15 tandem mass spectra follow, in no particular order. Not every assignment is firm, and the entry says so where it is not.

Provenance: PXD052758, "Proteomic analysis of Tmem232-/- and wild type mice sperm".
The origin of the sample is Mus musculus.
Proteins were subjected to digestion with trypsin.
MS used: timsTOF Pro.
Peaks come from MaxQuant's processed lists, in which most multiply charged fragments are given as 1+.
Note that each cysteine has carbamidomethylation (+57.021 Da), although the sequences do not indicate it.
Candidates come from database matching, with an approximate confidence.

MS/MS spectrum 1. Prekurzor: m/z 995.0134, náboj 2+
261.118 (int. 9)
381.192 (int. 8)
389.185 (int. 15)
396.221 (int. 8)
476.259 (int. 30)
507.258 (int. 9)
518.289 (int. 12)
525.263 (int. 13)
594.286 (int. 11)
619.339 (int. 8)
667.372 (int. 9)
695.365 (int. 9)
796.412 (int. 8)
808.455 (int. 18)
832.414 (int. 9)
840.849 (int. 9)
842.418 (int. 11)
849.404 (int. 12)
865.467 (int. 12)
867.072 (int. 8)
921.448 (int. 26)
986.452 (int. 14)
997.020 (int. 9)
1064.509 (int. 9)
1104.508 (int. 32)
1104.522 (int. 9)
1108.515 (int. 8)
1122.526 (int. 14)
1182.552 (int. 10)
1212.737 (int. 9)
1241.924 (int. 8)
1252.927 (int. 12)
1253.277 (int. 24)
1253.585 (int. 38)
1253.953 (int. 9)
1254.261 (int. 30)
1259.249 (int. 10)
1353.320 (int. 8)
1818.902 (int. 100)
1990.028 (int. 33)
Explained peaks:
y(4)	476.259
y(8)	842.418
y(19)	1818.902
b(5)	396.221
b(8) +LGE	695.365
b(9) +I	808.455
b(10) +G	865.467
a(8)	667.372
internal PGALGE	525.263
Best match: GLPGALGEIGPQGPPGDPGFR (high)
Mods: none
Monoisotopic mass: 1988.0116 Da
Precursor mass error: +0.3 ppm
Intensity explained: 33%
Organism: Mus musculus
Observed mass: 1988.012 Da

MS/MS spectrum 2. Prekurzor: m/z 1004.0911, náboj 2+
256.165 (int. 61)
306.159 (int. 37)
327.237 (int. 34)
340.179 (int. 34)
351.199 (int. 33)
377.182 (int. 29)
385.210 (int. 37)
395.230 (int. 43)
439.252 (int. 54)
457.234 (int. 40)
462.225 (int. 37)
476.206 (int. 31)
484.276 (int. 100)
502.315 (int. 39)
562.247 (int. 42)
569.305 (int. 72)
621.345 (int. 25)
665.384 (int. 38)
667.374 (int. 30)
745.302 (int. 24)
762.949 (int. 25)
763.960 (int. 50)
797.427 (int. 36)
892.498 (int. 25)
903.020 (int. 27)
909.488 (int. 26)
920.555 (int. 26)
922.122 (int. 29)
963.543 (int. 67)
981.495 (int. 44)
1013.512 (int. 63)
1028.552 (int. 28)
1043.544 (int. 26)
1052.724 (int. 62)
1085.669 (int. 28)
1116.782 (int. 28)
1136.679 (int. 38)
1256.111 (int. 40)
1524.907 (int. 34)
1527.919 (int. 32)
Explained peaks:
y(4)	502.315
b(3) +ALA	256.165
b(5) +VE	484.276
y(17)-18(2+)	903.020
Best match: ALAVEPGLTAQVLELLLEK (low)
Observed mass: 2006.168 Da

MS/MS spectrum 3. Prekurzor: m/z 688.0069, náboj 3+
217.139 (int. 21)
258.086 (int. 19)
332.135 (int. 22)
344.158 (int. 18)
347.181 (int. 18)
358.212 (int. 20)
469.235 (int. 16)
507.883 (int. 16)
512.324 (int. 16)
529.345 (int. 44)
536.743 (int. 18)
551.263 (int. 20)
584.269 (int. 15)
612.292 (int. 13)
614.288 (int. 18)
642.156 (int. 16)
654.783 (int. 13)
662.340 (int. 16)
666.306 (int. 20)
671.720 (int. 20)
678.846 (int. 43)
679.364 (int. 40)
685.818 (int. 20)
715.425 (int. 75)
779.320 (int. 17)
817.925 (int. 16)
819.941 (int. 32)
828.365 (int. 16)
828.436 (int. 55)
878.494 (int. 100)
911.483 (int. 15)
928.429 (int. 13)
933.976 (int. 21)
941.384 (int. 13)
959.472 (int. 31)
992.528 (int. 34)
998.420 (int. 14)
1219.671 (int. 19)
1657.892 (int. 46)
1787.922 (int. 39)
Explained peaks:
y(4)	529.345
y(5) +W	715.425
y(5)(2+)	358.212
y(6) +Y	878.494
y(7) +N	992.528
y(9) +NL	1219.671
y(12)(2+) +LWH	828.436
y(14)(2+) +MM	959.472
y(4)-17	512.324
y(12)-17(2+)	819.941
b(3)-18	258.086
b(10)-17(2+)	584.269
Best match: GSMMLWHNLNYWQLLR (high)
Mods: none
Monoisotopic mass: 2061.0077 Da
Precursor mass error: -4.3 ppm
Intensity explained: 44%
Organism: Mus musculus
Observed mass: 2060.999 Da

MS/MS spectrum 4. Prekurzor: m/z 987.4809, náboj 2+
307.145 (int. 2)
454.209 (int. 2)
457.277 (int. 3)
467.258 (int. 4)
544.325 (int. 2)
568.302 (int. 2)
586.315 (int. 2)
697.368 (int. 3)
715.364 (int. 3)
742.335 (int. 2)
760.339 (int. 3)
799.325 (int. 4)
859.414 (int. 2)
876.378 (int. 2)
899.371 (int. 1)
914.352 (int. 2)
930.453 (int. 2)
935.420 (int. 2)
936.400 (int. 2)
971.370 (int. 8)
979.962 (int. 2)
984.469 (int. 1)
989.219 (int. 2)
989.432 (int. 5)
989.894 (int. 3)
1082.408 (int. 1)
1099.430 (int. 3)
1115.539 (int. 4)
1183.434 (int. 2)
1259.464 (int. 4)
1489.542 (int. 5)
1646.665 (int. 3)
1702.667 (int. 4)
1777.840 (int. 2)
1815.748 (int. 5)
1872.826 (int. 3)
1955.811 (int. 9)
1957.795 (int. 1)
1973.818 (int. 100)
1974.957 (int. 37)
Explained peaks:
y(5)	544.325
y(10)	1115.539
y(13)(2+) +SQV	715.364
b(7)	760.339
b(8) +V	859.414
b(9) +A	930.453
b(7)-18	742.335
Best match: SLESQSQVADQQEANALR (high)
Mods: none
Monoisotopic mass: 1972.9450 Da
Precursor mass error: +1.1 ppm
Intensity explained: 7%
Organism: Mus musculus
Observed mass: 1972.947 Da

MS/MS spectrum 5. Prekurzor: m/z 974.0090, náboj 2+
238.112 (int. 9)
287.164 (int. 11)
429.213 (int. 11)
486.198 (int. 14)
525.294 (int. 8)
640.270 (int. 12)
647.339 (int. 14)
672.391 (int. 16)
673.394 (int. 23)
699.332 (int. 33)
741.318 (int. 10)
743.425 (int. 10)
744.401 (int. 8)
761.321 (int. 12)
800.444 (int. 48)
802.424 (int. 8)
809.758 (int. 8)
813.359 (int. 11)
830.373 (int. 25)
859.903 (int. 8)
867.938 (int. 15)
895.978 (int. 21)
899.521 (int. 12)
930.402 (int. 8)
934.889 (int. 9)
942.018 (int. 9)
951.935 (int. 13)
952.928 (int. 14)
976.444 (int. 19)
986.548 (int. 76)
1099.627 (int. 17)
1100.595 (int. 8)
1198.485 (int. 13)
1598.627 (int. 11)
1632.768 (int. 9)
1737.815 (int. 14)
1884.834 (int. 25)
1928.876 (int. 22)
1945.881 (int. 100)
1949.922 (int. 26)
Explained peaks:
y(6)	672.391
y(7) +A	743.425
y(8) +G	800.444
y(9) +V	899.521
y(10) +S	986.548
y(11) +L	1099.627
b(5)-18	486.198
b(9)-18	830.373
Best match: MSGIDATTALSVGAPDVTLK (high)
Mods: none
Monoisotopic mass: 1946.0030 Da
Precursor mass error: +0.2 ppm
Intensity explained: 29%
Organism: Mus musculus
Observed mass: 1946.003 Da

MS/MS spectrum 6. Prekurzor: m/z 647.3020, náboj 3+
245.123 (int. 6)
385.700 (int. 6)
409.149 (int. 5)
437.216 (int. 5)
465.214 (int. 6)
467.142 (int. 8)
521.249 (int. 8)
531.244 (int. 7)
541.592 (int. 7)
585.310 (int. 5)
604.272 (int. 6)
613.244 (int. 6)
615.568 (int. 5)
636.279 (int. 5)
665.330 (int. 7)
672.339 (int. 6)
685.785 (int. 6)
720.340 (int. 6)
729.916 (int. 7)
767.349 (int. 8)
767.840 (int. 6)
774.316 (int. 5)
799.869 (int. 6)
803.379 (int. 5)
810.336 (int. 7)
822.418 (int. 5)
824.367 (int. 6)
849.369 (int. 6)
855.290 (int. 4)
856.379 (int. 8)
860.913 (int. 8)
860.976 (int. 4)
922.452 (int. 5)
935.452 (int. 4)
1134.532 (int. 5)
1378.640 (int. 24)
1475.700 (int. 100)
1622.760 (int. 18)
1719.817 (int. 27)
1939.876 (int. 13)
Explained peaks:
y(11)	1378.640
y(12) +P	1475.700
y(13) +F	1622.760
y(13)(3+)	541.592
y(14) +P	1719.817
b(4)	465.214
y(13)-17(2+)	803.379
a(4)	437.216
Best match: YGPFPFTSCVNKEEHK (high)
Mods: only the fixed ones
Monoisotopic mass: 1938.8934 Da
Precursor mass error: -4.8 ppm
Intensity explained: 50%
Organism: Mus musculus
Observed mass: 1938.884 Da

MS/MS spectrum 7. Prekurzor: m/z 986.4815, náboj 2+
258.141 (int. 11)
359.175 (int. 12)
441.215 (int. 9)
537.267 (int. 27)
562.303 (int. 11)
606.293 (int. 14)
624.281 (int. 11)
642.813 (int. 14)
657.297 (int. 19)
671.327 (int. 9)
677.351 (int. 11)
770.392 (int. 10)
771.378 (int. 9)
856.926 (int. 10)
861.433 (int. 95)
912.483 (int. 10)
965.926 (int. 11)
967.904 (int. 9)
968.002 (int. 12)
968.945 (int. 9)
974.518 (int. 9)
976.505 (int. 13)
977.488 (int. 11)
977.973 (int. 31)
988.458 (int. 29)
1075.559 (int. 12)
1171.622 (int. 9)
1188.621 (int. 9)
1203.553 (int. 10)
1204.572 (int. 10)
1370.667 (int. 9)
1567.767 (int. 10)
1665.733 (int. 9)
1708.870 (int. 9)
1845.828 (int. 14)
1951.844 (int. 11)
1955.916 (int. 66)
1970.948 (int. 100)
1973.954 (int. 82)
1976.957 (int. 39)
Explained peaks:
y(6)	677.351
y(8) +PS	861.433
y(9) +L	974.518
y(10) +T	1075.559
b(3)-18	359.175
b(5)-17	606.293
precursor-18(2+)	977.488
precursor-17(2+)	977.973
Best match: QFTVFNCTLPSNTSIDK (high)
Mods: only the fixed ones
Monoisotopic mass: 1970.9408 Da
Precursor mass error: +3.9 ppm
Intensity explained: 24%
Organism: Mus musculus
Observed mass: 1970.948 Da

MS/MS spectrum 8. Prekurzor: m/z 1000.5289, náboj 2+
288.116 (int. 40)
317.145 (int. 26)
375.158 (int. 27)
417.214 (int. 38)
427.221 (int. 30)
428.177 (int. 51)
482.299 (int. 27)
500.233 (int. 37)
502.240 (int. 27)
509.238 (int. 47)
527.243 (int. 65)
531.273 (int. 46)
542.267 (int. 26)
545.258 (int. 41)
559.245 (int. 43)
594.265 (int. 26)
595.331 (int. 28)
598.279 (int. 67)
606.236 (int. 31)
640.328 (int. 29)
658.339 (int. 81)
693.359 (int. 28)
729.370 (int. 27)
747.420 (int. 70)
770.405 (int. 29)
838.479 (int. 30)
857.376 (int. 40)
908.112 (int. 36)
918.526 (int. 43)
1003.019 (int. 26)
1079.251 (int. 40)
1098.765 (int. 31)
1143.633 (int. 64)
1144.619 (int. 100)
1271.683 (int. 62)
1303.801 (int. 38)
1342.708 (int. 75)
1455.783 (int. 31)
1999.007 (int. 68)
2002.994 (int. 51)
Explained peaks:
y(7)	747.420
y(11)	1143.633
y(12) +Q	1271.683
y(13) +A	1342.708
y(14) +L	1455.783
b(6)	545.258
b(7) +L	658.339
b(8) +A	729.370
b(6)-18	527.243
b(7)-18	640.328
internal SEA	288.116
Best match: SVSEAALAQPEGLLGTDTLK (high)
Mods: none
Monoisotopic mass: 1999.0474 Da
Precursor mass error: -2.1 ppm
Intensity explained: 34%
Organism: Mus musculus
Observed mass: 1999.043 Da

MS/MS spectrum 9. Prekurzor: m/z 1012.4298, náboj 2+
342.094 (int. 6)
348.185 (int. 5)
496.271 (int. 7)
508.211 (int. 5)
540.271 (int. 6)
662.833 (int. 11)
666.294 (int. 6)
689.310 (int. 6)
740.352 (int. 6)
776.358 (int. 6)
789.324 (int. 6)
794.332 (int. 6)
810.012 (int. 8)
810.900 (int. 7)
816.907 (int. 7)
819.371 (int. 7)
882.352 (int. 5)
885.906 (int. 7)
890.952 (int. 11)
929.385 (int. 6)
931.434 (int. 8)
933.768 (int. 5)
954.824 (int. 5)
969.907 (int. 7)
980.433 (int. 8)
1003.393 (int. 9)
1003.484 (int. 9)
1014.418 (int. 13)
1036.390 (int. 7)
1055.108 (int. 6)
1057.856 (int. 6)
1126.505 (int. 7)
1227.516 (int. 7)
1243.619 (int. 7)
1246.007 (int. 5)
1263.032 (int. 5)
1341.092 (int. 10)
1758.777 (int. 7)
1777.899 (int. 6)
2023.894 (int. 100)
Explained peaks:
y(6)	794.332
y(10)	1227.516
b(3) +SFI	348.185
b(6) +CAS	666.294
Best match: SFICASMQTGFCDWSAR (high)
Mods: only the fixed ones
Monoisotopic mass: 2022.8386 Da
Precursor mass error: +3.2 ppm
Intensity explained: 6%
Organism: Mus musculus
Observed mass: 2022.845 Da

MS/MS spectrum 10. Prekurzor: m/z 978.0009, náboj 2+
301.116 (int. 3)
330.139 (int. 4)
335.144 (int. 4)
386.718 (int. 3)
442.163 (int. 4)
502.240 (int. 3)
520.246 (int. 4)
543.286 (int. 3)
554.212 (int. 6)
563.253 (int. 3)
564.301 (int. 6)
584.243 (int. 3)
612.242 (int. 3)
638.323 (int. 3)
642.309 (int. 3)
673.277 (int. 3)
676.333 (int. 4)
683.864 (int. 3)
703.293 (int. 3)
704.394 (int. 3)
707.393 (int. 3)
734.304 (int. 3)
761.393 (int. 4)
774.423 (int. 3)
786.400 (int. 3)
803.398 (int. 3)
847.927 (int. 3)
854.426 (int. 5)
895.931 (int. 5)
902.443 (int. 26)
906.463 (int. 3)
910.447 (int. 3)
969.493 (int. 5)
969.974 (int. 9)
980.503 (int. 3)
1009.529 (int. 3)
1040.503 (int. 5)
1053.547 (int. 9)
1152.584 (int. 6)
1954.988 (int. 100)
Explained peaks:
y(2) +CR	335.144
y(4) +VE	563.253
y(5) +I	676.333
y(7) +PE	902.443
y(8)(2+) +H	520.246
y(9) +L	1152.584
y(11)(2+) +TI	683.864
b(7)	803.398
b(9) +LH	1053.547
y(15)-17(2+)	895.931
b(6)-17	673.277
precursor-17(2+)	969.493
internal NNT	330.139
Best match: FNVNNTILHPEIVECR (high)
Mods: only the fixed ones
Monoisotopic mass: 1953.9731 Da
Precursor mass error: +7.2 ppm
Intensity explained: 29%
Organism: Mus musculus
Observed mass: 1953.987 Da

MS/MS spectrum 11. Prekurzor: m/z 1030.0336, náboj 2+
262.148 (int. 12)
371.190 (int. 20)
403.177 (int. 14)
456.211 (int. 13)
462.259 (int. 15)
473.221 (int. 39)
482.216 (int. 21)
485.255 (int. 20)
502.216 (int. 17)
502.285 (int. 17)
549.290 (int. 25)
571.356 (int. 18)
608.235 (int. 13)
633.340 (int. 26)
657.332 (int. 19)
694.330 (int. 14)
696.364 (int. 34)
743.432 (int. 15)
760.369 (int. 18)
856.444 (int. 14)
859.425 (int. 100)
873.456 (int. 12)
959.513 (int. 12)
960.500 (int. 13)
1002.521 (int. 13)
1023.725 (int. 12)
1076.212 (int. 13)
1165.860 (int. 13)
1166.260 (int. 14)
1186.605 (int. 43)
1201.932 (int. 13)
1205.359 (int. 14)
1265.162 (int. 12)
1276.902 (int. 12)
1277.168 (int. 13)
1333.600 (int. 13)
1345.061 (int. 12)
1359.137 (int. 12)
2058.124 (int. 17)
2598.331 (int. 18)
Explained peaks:
y(2) +SR	262.148
y(5) +SSL	549.290
y(6) +F	696.364
y(7) +Y	859.425
y(10) +EVV	1186.605
b(5)	502.285
b(7) +EE	760.369
b(8) +I	873.456
b(4)-18	371.190
internal TLEE	473.221
internal LEEI	485.255
Best match: SSLTLEEIEVVYFSSLSR (high)
Mods: none
Monoisotopic mass: 2058.0521 Da
Precursor mass error: +0.3 ppm
Intensity explained: 44%
Organism: Mus musculus
Observed mass: 2058.053 Da

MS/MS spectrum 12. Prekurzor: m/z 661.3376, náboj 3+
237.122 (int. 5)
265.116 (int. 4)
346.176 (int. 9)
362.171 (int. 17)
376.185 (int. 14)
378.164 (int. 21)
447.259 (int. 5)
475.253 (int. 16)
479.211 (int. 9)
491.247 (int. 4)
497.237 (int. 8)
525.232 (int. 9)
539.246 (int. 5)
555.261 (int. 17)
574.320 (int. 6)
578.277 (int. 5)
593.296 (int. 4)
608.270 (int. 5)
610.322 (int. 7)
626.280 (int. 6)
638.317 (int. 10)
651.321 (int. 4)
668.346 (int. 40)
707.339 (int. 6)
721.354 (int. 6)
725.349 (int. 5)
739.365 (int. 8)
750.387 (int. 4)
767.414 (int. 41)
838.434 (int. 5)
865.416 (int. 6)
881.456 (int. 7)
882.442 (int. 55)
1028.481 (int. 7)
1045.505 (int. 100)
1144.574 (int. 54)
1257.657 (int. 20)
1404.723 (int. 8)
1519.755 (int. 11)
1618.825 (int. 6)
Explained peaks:
y(4)	555.261
y(5) +L	668.346
y(6) +V	767.414
y(7) +D	882.442
y(8) +Y	1045.505
y(9) +V	1144.574
y(10) +L	1257.657
y(11) +F	1404.723
y(12) +D	1519.755
y(13) +V	1618.825
b(5)	578.277
b(6) +F	725.349
b(7) +L	838.434
y(5)-17	651.321
y(6)-17	750.387
y(7)-17	865.416
y(8)-17	1028.481
b(3)-18	346.176
b(6)-18	707.339
internal TY-28	237.122
internal TY	265.116
internal VDF	362.171
internal DFL	376.185
internal YVD	378.164
internal VDFL	475.253
internal TYVD	479.211
internal LVYD	491.247
internal YVDF	525.232
Best match: VTYVDFLVYDVLDQHR (very high)
Mods: none
Monoisotopic mass: 1980.9945 Da
Precursor mass error: -1.8 ppm
Intensity explained: 87%
Organism: Mus musculus
Observed mass: 1980.991 Da

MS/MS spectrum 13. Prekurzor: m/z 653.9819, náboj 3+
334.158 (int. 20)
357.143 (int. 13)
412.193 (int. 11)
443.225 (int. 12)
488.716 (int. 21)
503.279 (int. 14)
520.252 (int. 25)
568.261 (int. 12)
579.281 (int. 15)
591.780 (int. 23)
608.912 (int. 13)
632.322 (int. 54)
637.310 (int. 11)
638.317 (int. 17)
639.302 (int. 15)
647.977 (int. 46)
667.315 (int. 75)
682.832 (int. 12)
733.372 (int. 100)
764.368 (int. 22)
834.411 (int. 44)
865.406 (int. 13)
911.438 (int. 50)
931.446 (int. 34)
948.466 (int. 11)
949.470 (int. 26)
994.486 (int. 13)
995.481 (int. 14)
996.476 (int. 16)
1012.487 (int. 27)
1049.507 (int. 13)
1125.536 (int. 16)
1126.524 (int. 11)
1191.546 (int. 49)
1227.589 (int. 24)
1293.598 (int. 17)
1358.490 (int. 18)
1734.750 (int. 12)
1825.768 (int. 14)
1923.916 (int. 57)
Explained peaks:
y(4)	503.279
y(5) +E	632.322
y(6) +T	733.372
y(7) +T	834.411
y(8) +N	948.466
y(9) +T	1049.507
y(12)(2+) +APF	682.832
b(6)	667.315
b(6)(2+)	334.158
b(7) +P	764.368
b(8) +F	911.438
b(9) +T	1012.487
b(10) +N	1126.524
b(11) +T	1227.589
y(8)-17	931.446
y(11)-18(2+)	638.317
b(9)-18	994.486
precursor-18(3+)	647.977
internal PVHDA	520.252
b(9)-18 M+1	995.481
b(9)-18 M+2	996.476
Best match: FPVHDAPFTNTTEVQEK (very high)
Mods: none
Monoisotopic mass: 1958.9374 Da
Precursor mass error: -6.9 ppm
Intensity explained: 64%
Organism: Mus musculus
Observed mass: 1958.924 Da

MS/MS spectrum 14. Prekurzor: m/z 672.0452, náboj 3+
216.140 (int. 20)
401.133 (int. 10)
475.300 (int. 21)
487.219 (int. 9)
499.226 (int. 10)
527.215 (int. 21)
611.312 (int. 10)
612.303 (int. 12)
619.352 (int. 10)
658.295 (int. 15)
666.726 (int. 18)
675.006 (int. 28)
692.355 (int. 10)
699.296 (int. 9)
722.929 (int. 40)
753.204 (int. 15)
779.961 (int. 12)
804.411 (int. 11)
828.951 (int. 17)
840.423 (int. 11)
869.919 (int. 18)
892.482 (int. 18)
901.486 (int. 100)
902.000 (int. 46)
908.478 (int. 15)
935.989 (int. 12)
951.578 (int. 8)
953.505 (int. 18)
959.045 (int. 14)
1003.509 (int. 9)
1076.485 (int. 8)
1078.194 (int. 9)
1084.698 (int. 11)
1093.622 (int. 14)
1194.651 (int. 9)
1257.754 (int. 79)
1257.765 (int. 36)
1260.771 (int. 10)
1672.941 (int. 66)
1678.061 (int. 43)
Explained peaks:
y(11)	1257.754
y(15)	1672.941
y(16)(2+) +E	901.486
b(6)	658.295
y(16)-18(2+)	892.482
Best match: VLEDNSVPQVKDIIFAVK (low)
Observed mass: 2013.114 Da

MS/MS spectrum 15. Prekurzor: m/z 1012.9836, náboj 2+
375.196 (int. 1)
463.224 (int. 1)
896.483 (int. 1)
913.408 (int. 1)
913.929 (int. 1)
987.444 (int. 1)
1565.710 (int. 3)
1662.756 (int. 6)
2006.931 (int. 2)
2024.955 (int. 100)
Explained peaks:
y(3) +EAR	375.196
y(8)	987.444
y(13)	1565.710
y(14) +P	1662.756
y(15)(2+) +Y	913.408
precursor	2024.955
Best match: AKYPHEVVNHLSCDEAR (high)
Mods: only the fixed ones
Monoisotopic mass: 2023.9534 Da
Precursor mass error: -0.4 ppm
Intensity explained: 95%
Organism: Mus musculus
Observed mass: 2023.953 Da